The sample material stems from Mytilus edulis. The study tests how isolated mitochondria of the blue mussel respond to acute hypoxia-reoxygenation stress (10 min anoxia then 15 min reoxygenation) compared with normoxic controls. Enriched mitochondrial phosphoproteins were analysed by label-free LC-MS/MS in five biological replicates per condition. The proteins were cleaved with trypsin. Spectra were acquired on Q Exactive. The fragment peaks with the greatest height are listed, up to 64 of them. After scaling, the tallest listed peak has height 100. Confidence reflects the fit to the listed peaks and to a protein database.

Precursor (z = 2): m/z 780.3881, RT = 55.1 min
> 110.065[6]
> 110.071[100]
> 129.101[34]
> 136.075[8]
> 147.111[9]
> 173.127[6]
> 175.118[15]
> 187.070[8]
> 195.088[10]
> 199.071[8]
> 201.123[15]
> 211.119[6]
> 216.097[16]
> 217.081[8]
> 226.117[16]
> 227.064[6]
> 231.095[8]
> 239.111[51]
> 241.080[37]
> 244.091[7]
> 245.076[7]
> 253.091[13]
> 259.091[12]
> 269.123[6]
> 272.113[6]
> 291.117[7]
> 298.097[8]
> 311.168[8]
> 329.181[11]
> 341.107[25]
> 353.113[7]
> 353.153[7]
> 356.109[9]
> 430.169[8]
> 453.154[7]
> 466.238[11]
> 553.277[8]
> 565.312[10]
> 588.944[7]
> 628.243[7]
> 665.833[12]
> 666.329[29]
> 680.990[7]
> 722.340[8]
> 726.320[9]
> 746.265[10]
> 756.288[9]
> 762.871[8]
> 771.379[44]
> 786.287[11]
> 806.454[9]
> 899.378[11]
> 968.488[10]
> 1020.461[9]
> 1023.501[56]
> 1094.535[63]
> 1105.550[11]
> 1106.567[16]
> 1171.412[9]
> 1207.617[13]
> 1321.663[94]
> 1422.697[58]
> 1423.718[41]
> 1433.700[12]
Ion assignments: 175.118 [y1], 565.312 [y4], 806.454 [y6], 1023.501 [y8], 1094.535 [y9], 1207.617 [y10], 1321.663 [y11], 1422.697 [y12], 239.111 [b2], 353.153 [b3], 466.238 [b4], 211.119 [a2], 771.379 [p-H2O++], 216.097 [internal TN], 311.168 [internal TNL-H2O], 329.181 [internal TNL], 110.071 [imm H], 136.075 [imm Y]
Interpretation: HTNLAGC(cam)QIINYR 99%
Modified residues: carbamidomethylation on C7; Elemental formula: C66H106N22O20S; Precursor mass error: -3.7 ppm; Bonds covered: 8 of 12; Stretches of unproven order: G6-C7, Q8-I9, I10-Y12